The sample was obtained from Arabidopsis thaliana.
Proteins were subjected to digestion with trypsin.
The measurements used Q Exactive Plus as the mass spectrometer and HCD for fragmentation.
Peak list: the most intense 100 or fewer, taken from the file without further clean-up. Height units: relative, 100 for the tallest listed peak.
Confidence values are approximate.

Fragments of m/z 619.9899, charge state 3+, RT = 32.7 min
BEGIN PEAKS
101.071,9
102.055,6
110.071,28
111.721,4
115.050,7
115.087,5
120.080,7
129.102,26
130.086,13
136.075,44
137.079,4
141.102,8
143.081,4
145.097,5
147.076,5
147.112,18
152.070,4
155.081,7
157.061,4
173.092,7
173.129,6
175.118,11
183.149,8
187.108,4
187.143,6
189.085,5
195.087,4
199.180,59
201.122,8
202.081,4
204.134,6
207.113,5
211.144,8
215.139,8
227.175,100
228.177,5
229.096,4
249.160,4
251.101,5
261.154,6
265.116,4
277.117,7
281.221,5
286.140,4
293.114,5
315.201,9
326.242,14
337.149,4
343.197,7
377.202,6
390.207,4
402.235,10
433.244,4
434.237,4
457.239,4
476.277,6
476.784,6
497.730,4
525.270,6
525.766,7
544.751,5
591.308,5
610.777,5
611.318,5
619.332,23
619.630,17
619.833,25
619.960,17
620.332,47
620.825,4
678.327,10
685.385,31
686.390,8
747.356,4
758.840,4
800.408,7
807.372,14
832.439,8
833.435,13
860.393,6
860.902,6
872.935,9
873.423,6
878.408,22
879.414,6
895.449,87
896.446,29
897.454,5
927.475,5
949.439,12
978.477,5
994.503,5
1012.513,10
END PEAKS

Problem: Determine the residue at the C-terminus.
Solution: K = lysine.

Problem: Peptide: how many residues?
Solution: Length: 16 residues.

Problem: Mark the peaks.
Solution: 129.102: y(1)-H2O+, 878.408: y(8)+, 147.112: y(1)+, 807.372: y(7)+, 130.086: y(1)-NH3+, 949.439: y(9)+, 678.327: y(6)+, 872.935: y(15)++, 101.071: immonium Q, 211.144: b(2)+, 183.149: a(2)+, 860.393: y(8)-H2O+, 879.414: y(8)+ isotope, 102.055: immonium E, 377.202: y(3)+

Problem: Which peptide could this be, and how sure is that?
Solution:
1) IPLSK(gg)QQAAESDVTEK (confident, 99%)

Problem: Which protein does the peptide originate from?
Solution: Leucine-rich repeat receptor-like serine/threonine-protein kinase BAM2 (BAM2, Q9M2Z1), residues 967 to 982; it is shared, with other genes numbering 2.

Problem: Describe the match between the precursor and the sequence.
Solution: Error in ppm: -0.1 (calculated m/z 619.9899).

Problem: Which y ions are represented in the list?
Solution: y1, y3, y6, y7, y8, y9 and y15.

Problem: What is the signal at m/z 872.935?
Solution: The peak at m/z 872.935 belongs to y(15)++, i.e. the last 15 residues (PLSKQQAAESDVTEK), charge 2+.